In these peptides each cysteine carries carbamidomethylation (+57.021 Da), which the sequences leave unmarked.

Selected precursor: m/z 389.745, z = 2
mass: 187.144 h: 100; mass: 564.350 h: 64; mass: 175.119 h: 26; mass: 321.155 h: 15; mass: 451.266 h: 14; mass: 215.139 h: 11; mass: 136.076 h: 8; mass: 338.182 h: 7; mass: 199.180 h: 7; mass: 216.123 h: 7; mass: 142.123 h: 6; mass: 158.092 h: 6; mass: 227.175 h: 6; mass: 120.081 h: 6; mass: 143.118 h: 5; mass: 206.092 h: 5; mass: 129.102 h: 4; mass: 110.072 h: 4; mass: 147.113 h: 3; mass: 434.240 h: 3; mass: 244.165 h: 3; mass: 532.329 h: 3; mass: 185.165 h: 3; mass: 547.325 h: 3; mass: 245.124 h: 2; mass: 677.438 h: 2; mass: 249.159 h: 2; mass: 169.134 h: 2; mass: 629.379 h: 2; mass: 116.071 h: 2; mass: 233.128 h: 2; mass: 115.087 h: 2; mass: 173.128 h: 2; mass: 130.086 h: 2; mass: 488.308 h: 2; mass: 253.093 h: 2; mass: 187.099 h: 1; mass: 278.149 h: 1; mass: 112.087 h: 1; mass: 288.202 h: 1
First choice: ITHVIVP
Match probability: 80%
Labelled peaks: y1 at 116.071 | b2 at 215.139 | b4 at 451.266 | b5 at 564.350 | a2 at 187.144 | int. THV at 338.182 | imm(H) at 110.072

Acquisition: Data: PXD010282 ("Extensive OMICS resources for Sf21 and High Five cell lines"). Organisms in this study: Spodoptera frugiperda and Trichoplusia ni. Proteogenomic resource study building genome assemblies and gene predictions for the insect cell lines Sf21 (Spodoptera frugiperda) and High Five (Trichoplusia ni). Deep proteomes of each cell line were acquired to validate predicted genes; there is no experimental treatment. Experimental condition: strain: Sf21; material: cells; extract: tryptic peptides, high pH reversed-phase prefractionated; method: MaxQuant Andromeda peak list, HCD FTMS. Proteins were proteolysed with trypsin. Fragments with a clear isotope pattern were recalculated as singly charged ions.